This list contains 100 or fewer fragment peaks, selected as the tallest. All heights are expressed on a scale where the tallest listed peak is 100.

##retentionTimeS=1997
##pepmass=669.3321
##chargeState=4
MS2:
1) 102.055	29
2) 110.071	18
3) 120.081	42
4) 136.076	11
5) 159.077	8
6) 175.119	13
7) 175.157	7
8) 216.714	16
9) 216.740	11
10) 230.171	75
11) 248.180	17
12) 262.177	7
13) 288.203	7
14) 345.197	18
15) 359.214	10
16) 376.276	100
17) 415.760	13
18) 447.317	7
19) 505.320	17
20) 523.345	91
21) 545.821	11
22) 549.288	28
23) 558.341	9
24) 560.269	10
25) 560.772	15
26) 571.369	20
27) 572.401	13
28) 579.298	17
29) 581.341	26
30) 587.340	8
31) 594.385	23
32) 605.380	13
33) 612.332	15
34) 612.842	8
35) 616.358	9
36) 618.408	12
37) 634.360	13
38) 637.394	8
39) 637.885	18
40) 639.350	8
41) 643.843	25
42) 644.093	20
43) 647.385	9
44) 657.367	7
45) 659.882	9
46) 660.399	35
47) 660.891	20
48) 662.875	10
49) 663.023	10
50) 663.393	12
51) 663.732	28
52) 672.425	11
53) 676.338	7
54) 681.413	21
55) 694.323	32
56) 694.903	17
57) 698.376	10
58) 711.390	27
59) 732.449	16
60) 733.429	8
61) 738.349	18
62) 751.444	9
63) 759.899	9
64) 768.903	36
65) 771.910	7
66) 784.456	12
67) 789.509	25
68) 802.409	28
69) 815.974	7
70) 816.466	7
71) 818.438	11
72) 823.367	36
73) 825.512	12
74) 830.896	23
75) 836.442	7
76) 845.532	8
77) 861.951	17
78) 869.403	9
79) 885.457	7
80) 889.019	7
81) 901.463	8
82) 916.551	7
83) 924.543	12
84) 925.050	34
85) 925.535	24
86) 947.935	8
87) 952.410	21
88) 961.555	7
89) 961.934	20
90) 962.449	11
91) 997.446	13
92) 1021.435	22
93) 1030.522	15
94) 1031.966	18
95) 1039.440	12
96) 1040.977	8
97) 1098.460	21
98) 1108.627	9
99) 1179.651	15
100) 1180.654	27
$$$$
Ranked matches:
#1 [TMT6plex]-SFDDEESVDGNRPSSAASAFK[TMT6plex] (secure, 99%)
PTMs: a TMT 6/10/11-plex tag on the N-terminus and a TMT 6/10/11-plex tag on K21; Elemental formula: C108[13C]8H178N28[15N]2O42; Calculated monoisotopic mass: 2673.2924 Da; Error: +2.6 ppm; Share of listed intensity explained: 40%; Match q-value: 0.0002; Neutral mass: 2673.299 Da
Interpreted peaks: y1 = 376.276, y2 = 523.345, y2²⁺ = 262.177, y3 = 594.385, y4 = 681.413, y12²⁺ = 711.390, y13²⁺ = 768.903, y14²⁺ = 818.438, y15²⁺ = 861.951, b3 = 579.298, b4 = 694.323, b5 = 823.367, b6 = 952.410, b7 = 1039.440, b16²⁺ = 961.934, b17²⁺ = 997.446, b18²⁺ = 1040.977, y13-H2O²⁺ = 759.899, b7-H2O = 1021.435, b18-H2O²⁺ = 1031.966, imm. E = 102.055, imm. F = 120.081, tag ion = 230.171
Probably mixed in: [TMT6plex]-FGDAIQTK[TMT6plex] [z=2] - b3 = 549.288, y3 = 605.380, y5 = 789.509, y7 = 961.555

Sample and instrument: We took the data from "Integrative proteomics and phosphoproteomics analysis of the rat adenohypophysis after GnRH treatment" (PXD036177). Biological source: Rattus norvegicus. Conditions of this sample: material: adenohypophysis; multiplexed conditions: negative control and GnRH (gonadorelin) treated. Protein cleavage by trypsin. Instrument: Q Exactive HF (fragmentation by HCD).